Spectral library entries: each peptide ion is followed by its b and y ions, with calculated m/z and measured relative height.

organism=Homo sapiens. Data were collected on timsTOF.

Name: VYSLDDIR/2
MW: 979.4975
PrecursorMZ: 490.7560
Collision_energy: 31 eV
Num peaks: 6
288.203 544 y2
403.230 210 y3
518.257 256 y4
631.341 609 y5
718.373 999 y6
881.436 711 y7

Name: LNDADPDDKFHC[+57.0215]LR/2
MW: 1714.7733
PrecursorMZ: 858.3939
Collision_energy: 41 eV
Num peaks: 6
529.225 902 b5
626.278 854 b6
732.361 999 y5
860.456 902 y6
1131.495 532 b10
1187.563 322 y9

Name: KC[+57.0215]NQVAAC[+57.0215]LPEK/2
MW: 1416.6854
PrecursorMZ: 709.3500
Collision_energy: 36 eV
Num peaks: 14
289.133 574 b2
373.208 769 y3
403.176 678 b3
486.292 769 y4
531.234 689 b4
630.303 390 b5
646.323 586 y5
701.340 999 b6
772.377 402 b7
788.397 597 y7
932.408 539 b8
1045.492 827 b9
1129.567 666 y10
1289.598 264 y11

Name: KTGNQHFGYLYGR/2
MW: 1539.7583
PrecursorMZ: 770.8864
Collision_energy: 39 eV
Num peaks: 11
395.204 380 y3
401.214 74 b4
508.288 999 y4
529.273 421 b5
671.351 776 y5
728.373 611 y6
813.400 314 b7
875.441 826 y7
1012.500 537 y8
1146.569 446 b10
1311.623 74 y11

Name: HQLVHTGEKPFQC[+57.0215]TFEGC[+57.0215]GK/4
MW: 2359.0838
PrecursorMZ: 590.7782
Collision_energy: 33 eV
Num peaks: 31
204.134 760 y2
266.125 396 b2
308.172 293 b5++
349.152 815 y6++
358.696 505 b6++
364.165 456 y3
379.209 505 b3
421.186 516 y4
478.277 456 b4
515.775 505 b9++
550.229 999 y5
564.301 288 b10++
615.336 592 b5
617.255 413 y10++
637.836 342 b11++
697.297 901 y6
701.865 652 b12++
716.384 168 b6
729.829 434 y12++
794.350 538 y13++
798.345 619 y7
832.404 271 b14++
873.385 364 y15++
902.448 114 b8
941.914 293 y16++
958.376 602 y8
970.460 489 b16++
1030.543 223 b9
1047.990 337 y18++
1086.434 103 y9
1330.555 190 y11

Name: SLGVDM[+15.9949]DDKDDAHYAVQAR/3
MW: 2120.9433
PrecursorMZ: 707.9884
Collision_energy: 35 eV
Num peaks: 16
258.145 505 b3
374.215 539 y3
422.725 568 y7++
472.240 573 b5
544.320 437 y5
694.831 471 y12++
707.383 312 y6
708.291 829 b13++
789.822 261 b14++
844.442 340 y7
874.875 51 b16++
883.376 517 y15++
915.480 380 y8
961.421 999 y17++
1092.451 108 b10
1207.478 352 b11

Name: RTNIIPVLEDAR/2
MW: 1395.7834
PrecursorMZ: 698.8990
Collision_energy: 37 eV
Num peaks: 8
246.156 999 y2
361.183 807 y3
598.367 797 b5
702.378 111 y6
799.431 706 y7
907.572 262 b8
912.515 686 y8
1036.615 726 b9

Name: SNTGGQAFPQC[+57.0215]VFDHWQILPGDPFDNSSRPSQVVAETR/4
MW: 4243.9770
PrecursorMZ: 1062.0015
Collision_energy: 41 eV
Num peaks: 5
616.269 316 b7
763.337 999 b8
895.445 534 y16++
981.469 276 y18++
1143.080 482 y21++

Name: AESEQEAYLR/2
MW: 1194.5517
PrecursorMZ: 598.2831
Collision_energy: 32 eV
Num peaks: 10
417.162 653 b4
451.266 752 y3
522.303 959 y4
545.220 406 b5
651.346 999 y5
779.405 623 y6
908.363 109 b8
908.447 910 y7
995.479 801 y8
1124.522 415 y9